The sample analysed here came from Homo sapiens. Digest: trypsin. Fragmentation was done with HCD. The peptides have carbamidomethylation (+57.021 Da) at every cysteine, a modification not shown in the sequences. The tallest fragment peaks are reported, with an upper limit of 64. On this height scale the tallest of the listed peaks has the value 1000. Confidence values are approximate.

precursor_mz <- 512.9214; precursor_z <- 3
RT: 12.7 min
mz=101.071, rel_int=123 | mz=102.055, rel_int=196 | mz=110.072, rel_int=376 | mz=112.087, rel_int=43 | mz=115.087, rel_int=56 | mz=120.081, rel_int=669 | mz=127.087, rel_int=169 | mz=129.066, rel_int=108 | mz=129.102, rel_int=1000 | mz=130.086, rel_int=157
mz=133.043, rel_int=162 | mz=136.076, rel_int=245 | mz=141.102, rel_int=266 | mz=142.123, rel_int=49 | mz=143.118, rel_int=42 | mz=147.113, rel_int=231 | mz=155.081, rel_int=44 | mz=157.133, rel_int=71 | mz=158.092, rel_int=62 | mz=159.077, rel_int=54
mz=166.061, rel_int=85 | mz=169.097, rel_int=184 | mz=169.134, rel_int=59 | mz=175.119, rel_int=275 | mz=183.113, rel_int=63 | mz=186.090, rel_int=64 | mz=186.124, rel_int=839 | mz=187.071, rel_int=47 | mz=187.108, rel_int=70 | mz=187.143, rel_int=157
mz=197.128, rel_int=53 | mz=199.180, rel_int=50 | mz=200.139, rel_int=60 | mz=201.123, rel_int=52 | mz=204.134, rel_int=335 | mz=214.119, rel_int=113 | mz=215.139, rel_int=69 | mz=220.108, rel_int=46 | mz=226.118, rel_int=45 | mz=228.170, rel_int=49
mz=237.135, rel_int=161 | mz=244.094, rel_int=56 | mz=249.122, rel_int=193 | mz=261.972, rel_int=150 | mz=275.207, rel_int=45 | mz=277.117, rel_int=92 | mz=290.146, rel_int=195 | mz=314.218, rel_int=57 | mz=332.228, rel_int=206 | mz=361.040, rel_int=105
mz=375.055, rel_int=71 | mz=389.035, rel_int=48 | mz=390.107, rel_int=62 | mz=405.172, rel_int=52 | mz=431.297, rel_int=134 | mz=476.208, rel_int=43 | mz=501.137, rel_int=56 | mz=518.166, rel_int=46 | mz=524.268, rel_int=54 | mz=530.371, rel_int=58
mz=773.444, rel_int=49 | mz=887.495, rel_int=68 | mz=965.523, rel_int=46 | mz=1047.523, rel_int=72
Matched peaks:
- y1 +K, 147.113
- y2 +G, 204.134
- y3 +K, 332.228
- y4 +V, 431.297
- y5 +V, 530.371
- y7 +DQ, 773.444
- y8 +N, 887.495
- y9 +C, 1047.523
- y9^2, 524.268
- b2 +NV, 214.119
- y1-H2O, 129.102
- y1-NH3, 130.086
- y2-NH3, 187.108
- y3-H2O, 314.218
- a2, 186.124
- internal CND, 390.107
- internal CNDQ, 518.166
- Q immonium, 101.071
- E immonium, 102.055
- F immonium, 120.081
- C(cam) immonium, 133.043
Assignment: NVFECNDQVVKGK (confidence 0.99)
Modifications: only the fixed ones | Cleavages seen: 9 of 12 | From protein: Integrin alpha-M (ITGAM, P11215) | Order taken from the database: N1-V2, F3-E4, D7-Q8